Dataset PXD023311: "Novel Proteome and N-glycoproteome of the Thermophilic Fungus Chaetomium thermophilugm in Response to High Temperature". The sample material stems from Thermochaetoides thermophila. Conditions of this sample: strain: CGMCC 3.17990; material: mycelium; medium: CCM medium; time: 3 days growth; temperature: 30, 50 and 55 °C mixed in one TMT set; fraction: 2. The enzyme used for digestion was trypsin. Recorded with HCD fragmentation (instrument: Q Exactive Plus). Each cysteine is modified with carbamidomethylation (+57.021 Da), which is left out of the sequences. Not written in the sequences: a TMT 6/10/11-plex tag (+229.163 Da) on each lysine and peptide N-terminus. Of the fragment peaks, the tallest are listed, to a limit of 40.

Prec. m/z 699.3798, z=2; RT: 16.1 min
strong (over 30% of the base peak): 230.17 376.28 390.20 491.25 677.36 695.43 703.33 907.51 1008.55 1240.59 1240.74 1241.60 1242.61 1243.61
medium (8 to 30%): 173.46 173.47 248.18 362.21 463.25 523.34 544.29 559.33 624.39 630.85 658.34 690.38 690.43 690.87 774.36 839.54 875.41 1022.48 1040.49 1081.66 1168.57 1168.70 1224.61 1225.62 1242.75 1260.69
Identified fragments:
ion	m/z
tag ion	230.17
a1	362.21
y1	376.28
b1	390.20
a2	463.25
b2	491.25
y2	523.34
y3	624.39
parent-H2O++	690.38
parent-NH3++	690.87
y4	695.43
b4	703.33
b5	774.36
b6	875.41
y6	907.51
y7	1008.55
b7	1022.48
Call: CTPDATFK
Estimated confidence: 99%
Modified residues: only the fixed ones; Chemical formula: C56[13C]8H102N12[15N]2O18S; Calculated mass: 1396.7426 Da; Intensity explained: 53%; Cleavages seen: 6 of 7; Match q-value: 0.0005; Protein: Putative lipid-binding protein (CTHT_0056130, G0SC68); Order not fixed by the main ion series: P3-D4